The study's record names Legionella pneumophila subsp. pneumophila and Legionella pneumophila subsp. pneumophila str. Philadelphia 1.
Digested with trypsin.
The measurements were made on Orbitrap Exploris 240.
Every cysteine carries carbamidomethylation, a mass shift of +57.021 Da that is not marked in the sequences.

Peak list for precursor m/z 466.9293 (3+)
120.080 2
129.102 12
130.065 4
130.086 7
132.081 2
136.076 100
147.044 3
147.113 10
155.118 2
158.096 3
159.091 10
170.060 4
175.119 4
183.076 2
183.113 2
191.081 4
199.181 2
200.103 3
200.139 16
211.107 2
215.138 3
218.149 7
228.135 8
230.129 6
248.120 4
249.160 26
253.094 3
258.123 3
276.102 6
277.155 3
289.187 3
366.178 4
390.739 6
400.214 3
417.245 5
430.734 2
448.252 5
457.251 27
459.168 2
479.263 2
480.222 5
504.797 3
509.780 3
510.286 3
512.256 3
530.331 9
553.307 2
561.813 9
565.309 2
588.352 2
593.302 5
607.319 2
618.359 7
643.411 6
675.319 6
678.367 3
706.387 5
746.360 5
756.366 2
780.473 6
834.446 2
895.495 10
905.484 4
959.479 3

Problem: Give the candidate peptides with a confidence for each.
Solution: YLNIDHIIQAAK, very high, 99%

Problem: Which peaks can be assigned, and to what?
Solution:
- 147.113: y1+
- 218.149: y2+
- 289.187: y3+
- 417.245: y4+
- 530.331: y5+
- 643.411: y6+
- 780.473: y7+
- 390.739: y7++
- 895.495: y8+
- 448.252: y8++
- 504.797: y9++
- 561.813: y10++
- 618.359: y11++
- 277.155: b2+
- 756.366: b6+
- 129.102: y1-H2O+
- 130.086: y1-NH3+
- 200.139: y2-H2O+
- 400.214: y4-NH3+
- 553.307: y10-NH3++
- 249.160: a2+
- 200.103: internal QA
- 228.135: internal LN
- 253.094: internal DH
- 366.178: internal IDH
- 479.263: internal IDHI
- 480.222: internal NIDH
- 136.076: Y immonium

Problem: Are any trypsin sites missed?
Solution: No.

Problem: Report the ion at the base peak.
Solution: The peak at m/z 136.076 is Y immonium: the immonium ion of tyrosine.